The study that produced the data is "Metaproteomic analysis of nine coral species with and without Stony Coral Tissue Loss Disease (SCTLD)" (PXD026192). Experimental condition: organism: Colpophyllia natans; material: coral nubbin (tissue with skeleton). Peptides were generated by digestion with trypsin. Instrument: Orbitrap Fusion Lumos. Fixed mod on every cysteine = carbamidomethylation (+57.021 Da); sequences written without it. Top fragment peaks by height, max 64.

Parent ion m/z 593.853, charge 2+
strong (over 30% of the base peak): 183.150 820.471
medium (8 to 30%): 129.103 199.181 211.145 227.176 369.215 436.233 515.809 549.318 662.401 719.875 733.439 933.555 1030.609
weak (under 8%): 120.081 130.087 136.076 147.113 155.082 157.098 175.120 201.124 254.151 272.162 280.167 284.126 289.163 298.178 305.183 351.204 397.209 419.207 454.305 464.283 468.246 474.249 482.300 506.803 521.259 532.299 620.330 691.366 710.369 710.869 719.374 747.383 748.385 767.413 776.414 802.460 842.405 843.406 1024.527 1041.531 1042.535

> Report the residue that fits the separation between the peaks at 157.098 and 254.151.
The residue mass of proline (P) is 97.053, which matches the gap of 97.053.

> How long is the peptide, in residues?
It contains 12 residues.

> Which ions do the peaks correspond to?
120.081 imm F | 129.103 a2 | 157.098 b2 | 175.120 y1 | 183.150 internal PI-CO | 199.181 internal IL-CO | 201.124 internal IS | 211.145 internal PI | 227.176 internal IL | 254.151 b3 | 272.162 internal ISA | 280.167 internal PIS-H2O | 289.163 y3 | 298.178 internal PIS | 369.215 internal PISA | 419.207 y4-NH3 | 436.233 y4 | 482.300 internal PISAI | 506.803 y10-H2O++ | 515.809 y10++ | 549.318 y5 | 662.401 y6 | 733.439 y7 | 802.460 y8-H2O | 820.471 y8 | 933.555 y9 | 1030.609 y10

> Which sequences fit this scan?
1) GVPISAILFGGR, 0.99

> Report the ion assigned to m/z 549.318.
The signal at m/z 549.318 corresponds to y5, namely the last 5 residues (LFGGR), charge 1+.

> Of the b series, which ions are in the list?
b2 and b3.

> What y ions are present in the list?
y1, y3, y4, y5, y6, y7, y8, y9 and y10.

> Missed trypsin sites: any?
Missed sites: 0.